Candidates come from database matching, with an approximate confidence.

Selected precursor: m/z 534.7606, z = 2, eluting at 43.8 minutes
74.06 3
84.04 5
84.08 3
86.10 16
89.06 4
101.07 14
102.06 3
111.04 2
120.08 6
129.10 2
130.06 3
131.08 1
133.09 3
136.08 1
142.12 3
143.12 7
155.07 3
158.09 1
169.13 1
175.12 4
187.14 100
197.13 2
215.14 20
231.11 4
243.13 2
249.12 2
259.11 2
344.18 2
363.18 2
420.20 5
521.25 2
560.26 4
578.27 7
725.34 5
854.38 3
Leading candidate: TLEFGTGGMR (0.99)
Monoisotopic mass: 1067.5070 Da
Precursor error: -0.3 ppm
Intensity explained: 78%
Backbone bonds with an ion: 7 of 9
Protein match: Phosphoglucomutase (pgcA, A0A0B6AJ53)
Residues: 41-50
Neutral mass: 1067.507 Da
Order not fixed by the main ion series: T1-L2, G8-M9
Ion assignments: 175.12 = y1 +R; 363.18 = y3 +GM; 420.20 = y4 +G; 521.25 = y5 +T; 578.27 = y6 +G; 725.34 = y7 +F; 854.38 = y8 +E; 215.14 = b2 +TL; 344.18 = b3 +E; 158.09 = y1-NH3; 560.26 = y6-H2O; 197.13 = b2-H2O; 74.06 = a1; 187.14 = a2; 243.13 = LE internal; 84.04 = Imm-E-H2O; 86.10 = Imm-L/I; 102.06 = Imm-E; 120.08 = Imm-F

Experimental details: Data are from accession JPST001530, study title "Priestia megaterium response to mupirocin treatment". Derived from Priestia megaterium NBRC 15308 = ATCC 14581. Recorded for this sample: strain: NBRC 15308 (ATCC 14581). The protein sample was treated with trypsin for digestion. MS used: Q Exactive.